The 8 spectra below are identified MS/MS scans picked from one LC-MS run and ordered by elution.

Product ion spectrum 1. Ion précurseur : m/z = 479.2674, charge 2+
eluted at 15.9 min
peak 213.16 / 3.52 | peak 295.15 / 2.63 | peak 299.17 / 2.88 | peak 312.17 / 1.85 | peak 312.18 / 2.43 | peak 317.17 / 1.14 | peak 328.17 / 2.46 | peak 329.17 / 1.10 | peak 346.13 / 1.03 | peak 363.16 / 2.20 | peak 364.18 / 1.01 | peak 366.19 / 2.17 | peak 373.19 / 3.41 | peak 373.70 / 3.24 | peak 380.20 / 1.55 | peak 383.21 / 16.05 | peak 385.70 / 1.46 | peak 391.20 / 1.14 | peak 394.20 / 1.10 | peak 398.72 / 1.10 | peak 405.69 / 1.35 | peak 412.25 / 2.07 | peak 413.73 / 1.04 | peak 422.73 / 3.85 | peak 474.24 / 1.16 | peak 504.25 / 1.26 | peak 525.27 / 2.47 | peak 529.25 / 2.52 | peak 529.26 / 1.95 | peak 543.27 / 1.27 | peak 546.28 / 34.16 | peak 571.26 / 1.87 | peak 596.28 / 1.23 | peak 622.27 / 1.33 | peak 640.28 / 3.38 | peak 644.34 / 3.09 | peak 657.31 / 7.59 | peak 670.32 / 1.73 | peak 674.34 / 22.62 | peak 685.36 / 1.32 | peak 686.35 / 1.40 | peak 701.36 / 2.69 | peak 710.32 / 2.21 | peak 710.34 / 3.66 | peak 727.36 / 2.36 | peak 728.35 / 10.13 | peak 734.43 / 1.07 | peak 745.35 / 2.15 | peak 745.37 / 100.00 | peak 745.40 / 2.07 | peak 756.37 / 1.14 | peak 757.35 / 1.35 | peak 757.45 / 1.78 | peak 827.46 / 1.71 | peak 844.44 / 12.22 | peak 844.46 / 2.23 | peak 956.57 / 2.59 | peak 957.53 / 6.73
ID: LVAQYAHR (prob. 99%)
Molecular formula: C43H68N14O11
Monoisotopic mass: 956.5192 Da
Precursor error: +1.1 ppm
Observed mass: 956.520 Da
Identified fragments: y6 at 745.37 | y4 at 546.28 | y5 at 674.34 | y3 at 383.21 | y7 at 844.44 | y6-NH3 at 728.35 | y5-NH3 at 657.31 | parent at 957.53 | y7++ at 422.73 | b2 at 213.16 | y6++ at 373.19 | y2-NH3 at 295.15 | y4-NH3 at 529.25 | y2 at 312.18 | internal-AQY at 363.16 | y3-NH3 at 366.19 | b4 at 412.25

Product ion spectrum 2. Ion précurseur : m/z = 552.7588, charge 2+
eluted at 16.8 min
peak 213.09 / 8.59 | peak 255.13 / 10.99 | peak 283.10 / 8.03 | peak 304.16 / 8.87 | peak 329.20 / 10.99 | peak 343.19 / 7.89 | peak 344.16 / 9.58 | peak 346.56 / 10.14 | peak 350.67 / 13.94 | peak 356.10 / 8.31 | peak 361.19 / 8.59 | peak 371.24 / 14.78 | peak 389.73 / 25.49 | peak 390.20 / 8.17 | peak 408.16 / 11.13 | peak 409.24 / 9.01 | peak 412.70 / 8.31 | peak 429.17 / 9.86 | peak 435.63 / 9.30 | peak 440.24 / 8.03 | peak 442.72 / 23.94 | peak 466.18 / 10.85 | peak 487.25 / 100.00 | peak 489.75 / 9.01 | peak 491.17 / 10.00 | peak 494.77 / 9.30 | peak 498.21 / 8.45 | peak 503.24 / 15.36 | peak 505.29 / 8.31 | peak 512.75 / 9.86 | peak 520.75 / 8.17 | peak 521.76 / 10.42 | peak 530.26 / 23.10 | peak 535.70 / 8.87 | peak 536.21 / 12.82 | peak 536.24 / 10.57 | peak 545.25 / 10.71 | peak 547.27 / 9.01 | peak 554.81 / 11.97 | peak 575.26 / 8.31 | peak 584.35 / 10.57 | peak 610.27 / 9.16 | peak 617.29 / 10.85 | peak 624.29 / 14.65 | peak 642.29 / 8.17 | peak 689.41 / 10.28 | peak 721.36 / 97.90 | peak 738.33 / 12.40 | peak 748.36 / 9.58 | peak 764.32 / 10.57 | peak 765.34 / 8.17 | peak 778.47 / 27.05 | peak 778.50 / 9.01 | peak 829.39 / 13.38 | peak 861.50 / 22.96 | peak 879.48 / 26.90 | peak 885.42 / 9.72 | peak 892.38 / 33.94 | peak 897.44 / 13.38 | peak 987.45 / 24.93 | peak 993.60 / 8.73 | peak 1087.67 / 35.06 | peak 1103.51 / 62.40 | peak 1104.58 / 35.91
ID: GYYPHPDGAK (prob. 90%)
Molecular formula: C51H69N13O15
Monoisotopic mass: 1103.5036 Da
Precursor error: -0.5 ppm
Observed mass: 1103.503 Da
Identified fragments: y5 at 487.25 | y7 at 721.36 | y8++ at 442.72 | y7++ at 361.19 | internal-PHPDGA at 575.26 | y4 at 390.20

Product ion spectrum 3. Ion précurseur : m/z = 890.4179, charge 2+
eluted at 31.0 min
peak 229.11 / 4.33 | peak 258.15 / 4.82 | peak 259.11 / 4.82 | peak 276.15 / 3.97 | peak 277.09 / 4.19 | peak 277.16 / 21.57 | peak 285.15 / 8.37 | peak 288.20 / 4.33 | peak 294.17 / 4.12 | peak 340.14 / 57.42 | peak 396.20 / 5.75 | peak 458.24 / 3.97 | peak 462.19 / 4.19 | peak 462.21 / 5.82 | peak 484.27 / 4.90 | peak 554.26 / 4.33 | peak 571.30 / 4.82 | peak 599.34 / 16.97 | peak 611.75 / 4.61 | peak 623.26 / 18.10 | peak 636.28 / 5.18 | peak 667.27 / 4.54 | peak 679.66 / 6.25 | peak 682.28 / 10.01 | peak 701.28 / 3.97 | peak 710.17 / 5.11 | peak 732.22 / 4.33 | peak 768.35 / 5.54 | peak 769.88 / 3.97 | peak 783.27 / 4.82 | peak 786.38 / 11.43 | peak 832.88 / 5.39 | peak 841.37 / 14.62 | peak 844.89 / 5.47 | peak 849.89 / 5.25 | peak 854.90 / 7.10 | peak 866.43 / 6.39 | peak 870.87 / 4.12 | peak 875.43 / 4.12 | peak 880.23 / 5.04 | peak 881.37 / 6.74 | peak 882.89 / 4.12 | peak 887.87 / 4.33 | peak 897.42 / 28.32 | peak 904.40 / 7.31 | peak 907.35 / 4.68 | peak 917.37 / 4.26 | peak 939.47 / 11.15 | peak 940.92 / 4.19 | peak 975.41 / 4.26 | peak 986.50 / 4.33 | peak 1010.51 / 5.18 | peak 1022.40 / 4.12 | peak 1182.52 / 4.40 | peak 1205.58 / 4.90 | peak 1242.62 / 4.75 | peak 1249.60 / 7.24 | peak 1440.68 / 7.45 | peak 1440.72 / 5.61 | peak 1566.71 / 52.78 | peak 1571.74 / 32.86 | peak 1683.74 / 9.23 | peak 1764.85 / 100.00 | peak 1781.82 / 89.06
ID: AHMPADFAPAGDAPHFK (prob. 90%)
Molecular formula: C81H114N22O22S
Monoisotopic mass: 1778.8199 Da
Precursor error: +0.8 ppm
Observed mass: 1778.821 Da
Identified fragments: b3 at 340.14 | y15 at 1571.74 | y2-NH3 at 277.16 | b6 at 623.26 | y5 at 599.34 | b8 at 841.37 | y15++ at 786.38 | y9 at 939.47 | y14 at 1440.68 | y16++ at 854.90 | y10 at 1010.51

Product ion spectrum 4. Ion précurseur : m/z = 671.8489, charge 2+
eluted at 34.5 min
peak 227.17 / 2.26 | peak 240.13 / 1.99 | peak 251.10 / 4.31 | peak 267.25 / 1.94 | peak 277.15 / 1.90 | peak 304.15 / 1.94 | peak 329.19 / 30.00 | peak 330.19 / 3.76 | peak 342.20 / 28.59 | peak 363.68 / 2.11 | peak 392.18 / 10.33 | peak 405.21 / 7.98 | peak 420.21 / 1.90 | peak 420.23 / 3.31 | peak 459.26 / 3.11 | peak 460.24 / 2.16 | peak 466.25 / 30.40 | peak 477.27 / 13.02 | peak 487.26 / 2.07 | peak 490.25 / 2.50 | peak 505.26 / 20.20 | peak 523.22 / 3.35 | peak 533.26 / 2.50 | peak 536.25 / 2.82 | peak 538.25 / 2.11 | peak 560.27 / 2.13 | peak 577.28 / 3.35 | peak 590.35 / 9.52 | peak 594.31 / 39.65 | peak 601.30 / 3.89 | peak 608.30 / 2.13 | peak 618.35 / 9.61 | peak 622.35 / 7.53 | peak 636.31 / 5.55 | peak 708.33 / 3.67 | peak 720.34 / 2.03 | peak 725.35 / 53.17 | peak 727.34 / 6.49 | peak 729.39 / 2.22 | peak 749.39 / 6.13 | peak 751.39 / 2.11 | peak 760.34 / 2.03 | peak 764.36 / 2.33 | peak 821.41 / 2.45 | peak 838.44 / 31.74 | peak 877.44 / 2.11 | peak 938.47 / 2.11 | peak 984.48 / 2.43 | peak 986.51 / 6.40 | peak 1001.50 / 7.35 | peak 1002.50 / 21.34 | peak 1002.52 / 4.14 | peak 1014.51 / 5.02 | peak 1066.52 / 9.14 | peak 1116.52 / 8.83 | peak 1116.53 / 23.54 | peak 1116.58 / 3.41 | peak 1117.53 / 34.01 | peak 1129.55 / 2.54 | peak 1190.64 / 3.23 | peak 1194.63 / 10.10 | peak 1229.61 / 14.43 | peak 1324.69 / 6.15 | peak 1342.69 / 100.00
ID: LLDYLMQHPGR (prob. 99%)
Molecular formula: C60H95N17O16S
Monoisotopic mass: 1341.6863 Da
Precursor error: -2.3 ppm
Observed mass: 1341.683 Da
Identified fragments: parent at 1342.69 | y6 at 725.35 | y5 at 594.31 | y7 at 838.44 | y4 at 466.25 | y3 at 329.19 | b3 at 342.20 | y9 at 1116.53 | b4 at 505.26 | y10 at 1229.61 | internal-LDY at 392.18 | b5 at 618.35 | a5 at 590.35 | y8 at 1001.50 | a8 at 986.51 | b6 at 749.39 | b8 at 1014.51 | y6-NH3 at 708.33 | internal-DYLM at 523.22 | y5-NH3 at 577.28 | internal-YLMQ at 536.25 | y7-NH3 at 821.41 | y8-NH3 at 984.48 | b2 at 227.17 | b7 at 877.44 | b4-H2O at 487.26 | internal-YL at 277.15

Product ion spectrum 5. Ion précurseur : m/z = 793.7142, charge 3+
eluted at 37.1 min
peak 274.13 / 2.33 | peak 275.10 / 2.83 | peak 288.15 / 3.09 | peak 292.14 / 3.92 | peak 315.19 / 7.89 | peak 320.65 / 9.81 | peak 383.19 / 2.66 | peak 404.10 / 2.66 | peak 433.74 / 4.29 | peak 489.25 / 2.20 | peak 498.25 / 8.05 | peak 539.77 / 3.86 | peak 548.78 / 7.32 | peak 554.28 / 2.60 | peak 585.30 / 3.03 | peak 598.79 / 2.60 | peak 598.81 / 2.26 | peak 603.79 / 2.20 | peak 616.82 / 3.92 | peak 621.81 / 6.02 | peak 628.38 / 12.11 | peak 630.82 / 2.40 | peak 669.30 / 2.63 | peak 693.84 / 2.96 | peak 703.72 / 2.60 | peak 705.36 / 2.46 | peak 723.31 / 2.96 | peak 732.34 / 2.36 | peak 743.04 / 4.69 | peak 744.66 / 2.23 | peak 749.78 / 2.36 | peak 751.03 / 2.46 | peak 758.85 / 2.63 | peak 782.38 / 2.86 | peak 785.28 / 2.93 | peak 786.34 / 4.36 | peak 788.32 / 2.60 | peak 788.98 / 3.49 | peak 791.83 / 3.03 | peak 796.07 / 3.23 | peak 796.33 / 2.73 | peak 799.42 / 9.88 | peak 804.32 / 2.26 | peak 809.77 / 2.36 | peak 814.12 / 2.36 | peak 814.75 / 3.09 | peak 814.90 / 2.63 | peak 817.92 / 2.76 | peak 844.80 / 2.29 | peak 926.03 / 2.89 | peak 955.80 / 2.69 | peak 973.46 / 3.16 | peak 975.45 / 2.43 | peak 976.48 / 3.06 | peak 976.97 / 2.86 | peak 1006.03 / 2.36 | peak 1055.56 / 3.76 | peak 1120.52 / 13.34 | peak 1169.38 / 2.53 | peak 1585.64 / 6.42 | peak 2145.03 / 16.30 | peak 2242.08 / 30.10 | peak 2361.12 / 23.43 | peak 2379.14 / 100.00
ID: HPGHPNLLETYFDDDPKVER (prob. 99%)
Molecular formula: C106H155N29O34
Monoisotopic mass: 2378.1291 Da
Precursor error: -3.5 ppm
Observed mass: 2378.121 Da
Identified fragments: parent at 2379.14 | y19 at 2242.08 | y18 at 2145.03 | y9 at 1120.52 | y5 at 628.38 | b6++ at 320.65 | b9++ at 498.25 | b10++ at 548.78 | b8++ at 433.74 | b3 at 292.14 | b10-H2O++ at 539.77 | y8 at 973.46 | b3-H2O at 274.13 | b9-H2O++ at 489.25

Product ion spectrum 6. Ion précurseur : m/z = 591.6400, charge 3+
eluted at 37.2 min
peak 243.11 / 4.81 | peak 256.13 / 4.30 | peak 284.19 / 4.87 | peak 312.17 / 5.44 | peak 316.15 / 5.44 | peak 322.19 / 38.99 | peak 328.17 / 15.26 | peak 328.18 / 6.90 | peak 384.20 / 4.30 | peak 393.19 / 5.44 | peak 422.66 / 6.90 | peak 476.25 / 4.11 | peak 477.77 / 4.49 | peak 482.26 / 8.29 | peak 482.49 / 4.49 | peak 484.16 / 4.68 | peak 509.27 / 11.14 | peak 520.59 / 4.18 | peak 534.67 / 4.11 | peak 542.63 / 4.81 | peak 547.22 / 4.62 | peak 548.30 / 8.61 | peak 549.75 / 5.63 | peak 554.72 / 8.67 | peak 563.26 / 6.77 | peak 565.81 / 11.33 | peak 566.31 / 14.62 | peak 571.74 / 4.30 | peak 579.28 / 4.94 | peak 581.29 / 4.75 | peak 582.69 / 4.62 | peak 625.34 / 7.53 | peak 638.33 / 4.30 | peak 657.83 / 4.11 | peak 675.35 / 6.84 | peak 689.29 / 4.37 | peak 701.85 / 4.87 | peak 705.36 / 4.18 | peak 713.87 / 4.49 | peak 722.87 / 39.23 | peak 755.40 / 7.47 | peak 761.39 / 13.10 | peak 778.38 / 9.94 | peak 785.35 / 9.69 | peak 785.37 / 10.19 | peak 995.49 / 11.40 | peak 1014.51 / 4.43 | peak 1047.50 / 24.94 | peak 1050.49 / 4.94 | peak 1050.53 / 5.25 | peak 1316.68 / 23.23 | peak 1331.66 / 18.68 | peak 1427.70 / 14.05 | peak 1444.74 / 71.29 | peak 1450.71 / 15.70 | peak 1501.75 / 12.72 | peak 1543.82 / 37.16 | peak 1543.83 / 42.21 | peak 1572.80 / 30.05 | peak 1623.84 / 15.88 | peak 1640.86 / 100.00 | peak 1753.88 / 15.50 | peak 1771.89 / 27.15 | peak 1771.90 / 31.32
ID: MPVQWVNRPNLDFR selected as M+1 (prob. 90%)
Molecular formula: C80H122N24O20S
Monoisotopic mass: 1770.8988 Da
Observed mass: 1771.898 Da (M+1 peak)
Identified fragments: y13 at 1640.86 | y11 at 1444.74 | y11++ at 722.87 | y2 at 322.19 | y12 at 1543.82 | parent at 1771.90 | y10 at 1316.68 | y13-NH3 at 1623.84 | b12 at 1450.71 | b3 at 328.17 | y9++ 13C at 566.31 | y11-NH3 at 1427.70 | y6 at 761.39 | y9++ at 565.81 | y11+++ at 482.26 | y11-H2O++ at 713.87 | y8-NH3 at 1014.51

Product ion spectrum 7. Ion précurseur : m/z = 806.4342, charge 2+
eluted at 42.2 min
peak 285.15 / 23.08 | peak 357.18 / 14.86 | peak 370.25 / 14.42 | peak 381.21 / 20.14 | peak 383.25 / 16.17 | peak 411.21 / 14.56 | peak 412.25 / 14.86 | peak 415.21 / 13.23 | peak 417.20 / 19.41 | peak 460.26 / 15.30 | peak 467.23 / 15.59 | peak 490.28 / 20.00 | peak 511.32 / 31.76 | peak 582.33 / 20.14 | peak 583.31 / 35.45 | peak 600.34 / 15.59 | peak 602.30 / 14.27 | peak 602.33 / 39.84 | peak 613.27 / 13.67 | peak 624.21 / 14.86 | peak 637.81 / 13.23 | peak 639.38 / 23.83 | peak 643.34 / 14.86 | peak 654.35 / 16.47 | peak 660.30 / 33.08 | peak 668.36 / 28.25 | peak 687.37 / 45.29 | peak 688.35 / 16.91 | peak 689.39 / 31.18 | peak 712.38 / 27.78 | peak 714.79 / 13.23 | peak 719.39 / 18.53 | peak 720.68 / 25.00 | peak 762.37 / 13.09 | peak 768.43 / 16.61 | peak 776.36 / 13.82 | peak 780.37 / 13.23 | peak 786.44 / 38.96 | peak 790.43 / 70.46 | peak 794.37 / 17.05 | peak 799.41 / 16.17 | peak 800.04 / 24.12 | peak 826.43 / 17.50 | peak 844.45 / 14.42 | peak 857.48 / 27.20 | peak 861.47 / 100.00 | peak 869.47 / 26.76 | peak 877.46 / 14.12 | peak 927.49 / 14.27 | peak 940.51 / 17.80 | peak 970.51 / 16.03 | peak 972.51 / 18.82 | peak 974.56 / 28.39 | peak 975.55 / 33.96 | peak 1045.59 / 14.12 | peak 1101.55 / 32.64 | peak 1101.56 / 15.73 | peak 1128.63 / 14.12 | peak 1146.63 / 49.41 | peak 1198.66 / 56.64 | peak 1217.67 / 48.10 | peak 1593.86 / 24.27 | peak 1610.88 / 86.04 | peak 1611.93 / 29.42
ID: VGQLLEDAAIAAGIDR (prob. 90%)
Molecular formula: C69H118N20O24
Monoisotopic mass: 1610.8628 Da
Precursor error: -5.5 ppm
Observed mass: 1610.854 Da
Identified fragments: y6 at 602.33 | y8 at 786.44 | y11 at 1101.55 | b5 at 511.32 | y9 at 857.48 | b3 at 285.15 | b4-NH3 at 381.21 | y10 at 972.51 | y14-H2O++ at 719.39 | b8 at 826.43 | y8-H2O at 768.43
Likely co-fragmented peptide: SSVTAGALVTANQATALATVQDLSK, 3+, precursor 806.43. Ions: y7 at 790.43 | y8 at 861.47 | y10 at 1045.59 | y11 at 1146.63 | y12 at 1217.67

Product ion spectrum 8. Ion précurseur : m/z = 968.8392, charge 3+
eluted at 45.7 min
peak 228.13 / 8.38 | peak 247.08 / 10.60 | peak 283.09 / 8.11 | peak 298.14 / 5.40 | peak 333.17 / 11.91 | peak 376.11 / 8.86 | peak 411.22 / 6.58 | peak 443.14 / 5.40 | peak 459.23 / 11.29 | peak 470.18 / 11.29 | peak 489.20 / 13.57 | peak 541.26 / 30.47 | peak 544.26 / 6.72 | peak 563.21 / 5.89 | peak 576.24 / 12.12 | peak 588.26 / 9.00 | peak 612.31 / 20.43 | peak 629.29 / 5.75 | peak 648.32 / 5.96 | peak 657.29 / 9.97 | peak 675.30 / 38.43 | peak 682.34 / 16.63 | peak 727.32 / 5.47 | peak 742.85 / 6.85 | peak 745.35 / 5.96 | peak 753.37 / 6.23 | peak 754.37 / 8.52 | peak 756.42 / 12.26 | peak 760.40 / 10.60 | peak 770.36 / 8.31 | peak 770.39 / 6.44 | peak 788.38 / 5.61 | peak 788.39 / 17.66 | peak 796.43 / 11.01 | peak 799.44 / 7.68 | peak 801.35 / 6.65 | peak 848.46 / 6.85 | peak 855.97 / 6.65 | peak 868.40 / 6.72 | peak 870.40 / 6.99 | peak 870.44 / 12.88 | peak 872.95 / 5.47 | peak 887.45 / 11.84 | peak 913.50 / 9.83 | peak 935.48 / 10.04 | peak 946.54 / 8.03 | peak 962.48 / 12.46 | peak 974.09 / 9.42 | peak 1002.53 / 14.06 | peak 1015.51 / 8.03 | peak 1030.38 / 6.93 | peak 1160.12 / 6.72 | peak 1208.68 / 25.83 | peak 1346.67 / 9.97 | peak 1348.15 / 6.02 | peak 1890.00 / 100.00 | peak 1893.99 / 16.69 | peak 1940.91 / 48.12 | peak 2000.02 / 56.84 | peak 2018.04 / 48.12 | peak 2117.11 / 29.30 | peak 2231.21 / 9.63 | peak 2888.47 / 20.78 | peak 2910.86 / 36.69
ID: VLMDESLVQPGEGEVIADLIIAAHADAK (prob. 90%)
Molecular formula: C127H210N32O43S
Monoisotopic mass: 2903.4950 Da
Precursor error: +0.3 ppm
Observed mass: 2903.496 Da
Identified fragments: y19 at 1890.00 | y20-H2O at 2000.02 | y20 at 2018.04 | b6 at 675.30 | y5 at 541.26 | y21 at 2117.11 | y12 at 1208.68 | y6 at 612.31 | b7 at 788.39 | internal-LMDE at 489.20 | y3 at 333.17 | b8 at 887.45 | b4 at 459.23 | internal-PGEGE at 470.18 | y8 at 796.43 | internal-MD at 247.08 | b6-H2O at 657.29 | y26++ at 1346.67 | b5 at 588.26 | internal-MDE at 376.11 | internal-VQ at 228.13 | b9 at 1015.51

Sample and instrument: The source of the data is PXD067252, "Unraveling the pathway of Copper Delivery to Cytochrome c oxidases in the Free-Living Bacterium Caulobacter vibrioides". Organism of origin: Caulobacter vibrioides NA1000. Experimental condition: strain: NA1000; material: whole cells. The peptides come from proteins digested with trypsin. Instrument | timsTOF Pro.